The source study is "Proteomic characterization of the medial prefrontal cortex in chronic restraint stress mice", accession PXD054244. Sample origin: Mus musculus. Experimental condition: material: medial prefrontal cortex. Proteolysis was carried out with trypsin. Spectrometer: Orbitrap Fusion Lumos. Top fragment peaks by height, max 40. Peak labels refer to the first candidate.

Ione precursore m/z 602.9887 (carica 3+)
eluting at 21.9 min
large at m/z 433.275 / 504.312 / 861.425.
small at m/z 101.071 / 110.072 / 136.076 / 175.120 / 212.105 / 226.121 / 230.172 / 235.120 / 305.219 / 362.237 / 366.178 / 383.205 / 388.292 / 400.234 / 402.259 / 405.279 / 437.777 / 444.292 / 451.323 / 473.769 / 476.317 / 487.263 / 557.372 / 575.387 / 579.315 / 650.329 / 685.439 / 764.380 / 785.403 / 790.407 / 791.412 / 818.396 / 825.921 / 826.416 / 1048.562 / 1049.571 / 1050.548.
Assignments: 861.425 -> y7+, 473.769 -> b5++, 175.120 -> y1+, 579.315 -> b7++, 383.205 -> y3-NH3+, 136.076 -> imm Y, 305.219 -> intact tag, 487.263 -> y4+, 400.234 -> y3+, 557.372 -> b2-NH3+, 685.439 -> b3-NH3+, 764.380 -> y6+, 101.071 -> imm Q, 650.329 -> y5+
Candidates: {"[TMTpro]-RLQEDPNYSPQR": 0.99}
Chemical formula: C71[13C]7H124N22[15N]2O25
Calculated mass: 1805.9345 Da
Precursor mass error: +5.4 ppm
Matched intensity: 29%
Bonds covered: 6 of 11
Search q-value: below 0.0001
From protein: Large proline-rich protein BAG6 (Bag6, Q9Z1R2)
Protein positions: 1131-1142
Taxon: Mus musculus
Precursor neutral mass: 1805.944 Da
Order not shown by the fragments: R1-D5, P10-Q11